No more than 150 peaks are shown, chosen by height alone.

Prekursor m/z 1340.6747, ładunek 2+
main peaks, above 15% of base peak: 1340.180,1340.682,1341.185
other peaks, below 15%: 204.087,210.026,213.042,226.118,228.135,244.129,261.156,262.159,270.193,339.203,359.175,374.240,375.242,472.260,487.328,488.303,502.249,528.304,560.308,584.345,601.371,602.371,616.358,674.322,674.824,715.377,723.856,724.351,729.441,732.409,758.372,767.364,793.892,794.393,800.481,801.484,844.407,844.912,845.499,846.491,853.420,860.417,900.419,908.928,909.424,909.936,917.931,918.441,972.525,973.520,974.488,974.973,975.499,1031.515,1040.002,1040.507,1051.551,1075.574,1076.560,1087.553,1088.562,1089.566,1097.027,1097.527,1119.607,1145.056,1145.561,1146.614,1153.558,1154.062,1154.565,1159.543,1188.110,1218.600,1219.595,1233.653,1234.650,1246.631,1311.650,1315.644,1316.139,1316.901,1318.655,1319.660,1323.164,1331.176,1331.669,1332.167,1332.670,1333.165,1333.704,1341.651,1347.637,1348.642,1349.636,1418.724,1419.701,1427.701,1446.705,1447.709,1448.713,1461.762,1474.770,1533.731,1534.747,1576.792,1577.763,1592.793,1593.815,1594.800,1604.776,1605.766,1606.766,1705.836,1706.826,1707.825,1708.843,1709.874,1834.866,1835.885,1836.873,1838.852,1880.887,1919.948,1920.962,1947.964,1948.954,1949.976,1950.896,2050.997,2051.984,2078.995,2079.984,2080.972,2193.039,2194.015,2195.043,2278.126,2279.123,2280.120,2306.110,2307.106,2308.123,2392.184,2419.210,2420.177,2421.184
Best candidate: RLFAQLAGDDMEVSATELMNILNK with an M+1 precursor 0.90
Modified residues: none
Chemical formula: C115H191N31O38S2
Explained intensity: 90%
Neutral mass: 2679.335 Da (M+1 peak)
Residues whose order the peaks leave open: R1-L2, F3-A4, G8-D9, N23-K24
Annotation:
* 228.14 = int(NI)
* 244.13 = y2-NH3
* 261.16 = y2
* 262.16 = y2 13C
* 270.19 = b2
* 359.18 = int(LMN)
* 374.24 = y3
* 375.24 = y3 13C
* 472.26 = int(LMNI)
* 487.33 = y4
* 488.30 = b4
* 584.35 = y5-NH3
* 601.37 = y5
* 602.37 = y5 13C
* 616.36 = b5
* 674.32 = b12++
* 674.82 = b12++ 13C
* 715.38 = y6-NH3
* 723.86 = b13++
* 724.35 = b13++ 13C
* 729.44 = b6
* 732.41 = y6
* 758.37 = b14-H2O++
* 767.36 = b14++
* 793.89 = b15-H2O++
* 794.39 = b15-H2O++ 13C
* 800.48 = b7
* 801.48 = b7 13C
* 844.41 = b16-H2O++
* 844.91 = b16-H2O++ 13C
* 845.50 = y7
* 853.42 = b16++
* 908.93 = b17-H2O++
* 909.42 = b17-H2O++ 13C
* 917.93 = b17++
* 918.44 = b17++ 13C
* 972.53 = b9
* 973.52 = b9 13C
* 974.49 = b18++
* 1040.00 = b19++
* 1040.51 = b19++ 13C
* 1075.57 = y9
* 1087.55 = b10
* 1088.56 = b10 13C
* 1089.57 = b10 13C2
* 1097.03 = b20++
* 1097.53 = b20++ 13C
* 1145.06 = b21-NH3++
* 1145.56 = b21-NH3++ 13C
* 1146.61 = y10
* 1153.56 = b21++
* 1154.06 = b21++ 13C
* 1154.57 = b21++ 13C2
* 1218.60 = b11
* 1219.60 = b11 13C
* 1233.65 = y11
* 1234.65 = y11 13C
* 1331.18 = precursor-H2O++
* 1331.67 = precursor-NH3++
* 1332.17 = precursor-NH3++ 13C
* 1332.67 = precursor-NH3++ 13C2
* 1333.17 = precursor-NH3++ 13C3
* 1340.18 = precursor++
* 1340.68 = precursor++ 13C
* 1341.19 = precursor++ 13C2
* 1347.64 = b12
* 1348.64 = b12 13C
* 1349.64 = b12 13C2
* 1446.71 = b13
* 1447.71 = b13 13C
* 1448.71 = b13 13C2
* 1461.76 = y13
* 1533.73 = b14
* 1534.75 = b14 13C
* 1592.79 = y14
* 1604.78 = b15
* 1605.77 = b15 13C
* 1606.77 = b15 13C2
* 1705.84 = b16
* 1706.83 = b16 13C
* 1707.83 = y15
* 1834.87 = b17
* 1835.89 = b17 13C
* 1836.87 = b17 13C2
* 1919.95 = a18
* 1920.96 = a18 13C
* 1947.96 = b18
* 1948.95 = b18 13C
* 1950.90 = y18
* 2051.00 = a19
* 2051.98 = a19 13C
* 2079.00 = b19
* 2079.98 = b19 13C
* 2080.97 = b19 13C2
* 2193.04 = b20
* 2278.13 = a21
* 2279.12 = a21 13C
* 2280.12 = a21 13C2
* 2306.11 = b21
* 2307.11 = b21 13C
* 2308.12 = b21 13C2
* 2392.18 = y22-H2O
* 2419.21 = b22

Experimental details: Sample species: Homo sapiens. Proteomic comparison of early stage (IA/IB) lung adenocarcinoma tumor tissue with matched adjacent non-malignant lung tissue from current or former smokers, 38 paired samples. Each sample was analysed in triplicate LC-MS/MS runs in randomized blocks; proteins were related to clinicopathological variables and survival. The sample: material: lung tissue; clinical group: lung adenocarcinoma tumor; method: nanoLC-MS/MS, Q Exactive Plus, data-dependent, label-free. Proteins were cut into peptides with trypsin. Spectra were acquired by HCD fragmentation.